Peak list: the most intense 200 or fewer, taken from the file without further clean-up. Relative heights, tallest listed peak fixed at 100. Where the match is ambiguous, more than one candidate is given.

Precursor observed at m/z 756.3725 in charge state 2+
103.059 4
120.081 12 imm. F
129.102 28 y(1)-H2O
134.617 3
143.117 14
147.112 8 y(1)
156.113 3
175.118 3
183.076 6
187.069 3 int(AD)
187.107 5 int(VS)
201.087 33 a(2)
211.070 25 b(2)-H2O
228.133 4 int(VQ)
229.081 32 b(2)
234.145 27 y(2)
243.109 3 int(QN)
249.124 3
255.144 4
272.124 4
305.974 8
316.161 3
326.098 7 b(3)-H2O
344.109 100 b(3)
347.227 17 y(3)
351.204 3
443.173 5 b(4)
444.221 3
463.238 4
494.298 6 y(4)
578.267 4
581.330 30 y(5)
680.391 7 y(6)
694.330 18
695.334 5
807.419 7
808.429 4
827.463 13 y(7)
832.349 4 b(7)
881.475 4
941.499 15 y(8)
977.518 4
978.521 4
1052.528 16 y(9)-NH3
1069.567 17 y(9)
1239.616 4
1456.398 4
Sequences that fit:
1) (ac)-DADVQNFVSFISK: medium
Observed mass: 1510.730 Da

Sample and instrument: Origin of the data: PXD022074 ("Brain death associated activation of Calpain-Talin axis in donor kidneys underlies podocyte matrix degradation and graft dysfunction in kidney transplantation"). The sample was prepared from Homo sapiens. Conditions of this sample: run type: fraction series; material: kidney cortex biopsy, pooled; fraction: gel slice 18. Peptides were generated by digestion with trypsin. Data acquired on Q Exactive HF.